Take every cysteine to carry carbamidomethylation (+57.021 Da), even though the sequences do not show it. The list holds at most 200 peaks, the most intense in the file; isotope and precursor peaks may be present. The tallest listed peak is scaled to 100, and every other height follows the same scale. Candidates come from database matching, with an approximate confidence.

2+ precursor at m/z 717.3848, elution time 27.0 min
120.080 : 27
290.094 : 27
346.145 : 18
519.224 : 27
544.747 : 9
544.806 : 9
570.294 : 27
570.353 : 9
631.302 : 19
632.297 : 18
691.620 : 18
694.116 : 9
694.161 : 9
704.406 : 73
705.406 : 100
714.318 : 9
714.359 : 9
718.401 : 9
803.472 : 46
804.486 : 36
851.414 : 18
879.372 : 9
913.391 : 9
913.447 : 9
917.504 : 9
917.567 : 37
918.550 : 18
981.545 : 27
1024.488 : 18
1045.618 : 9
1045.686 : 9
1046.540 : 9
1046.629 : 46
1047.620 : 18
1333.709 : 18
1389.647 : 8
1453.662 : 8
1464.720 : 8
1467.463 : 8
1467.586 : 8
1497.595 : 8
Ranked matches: {"SSDVEIVPGLYVR": 0.90}
Mods: none; Chemical formula: C64H104N16O21; Monoisotopic mass: 1432.7562 Da; Bond coverage: 4 of 12; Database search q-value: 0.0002
Fragment annotation: 704.406: y6, 803.472: y7, 290.094: b3, 631.302: b6, 1045.618: y9

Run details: Sample conditions: organism: Schwanniomyces etchellsii; strain: CECT 11406; material: yeast cells. The peptides result from digestion with trypsin. The mass spectrometer was TripleTOF 6600+.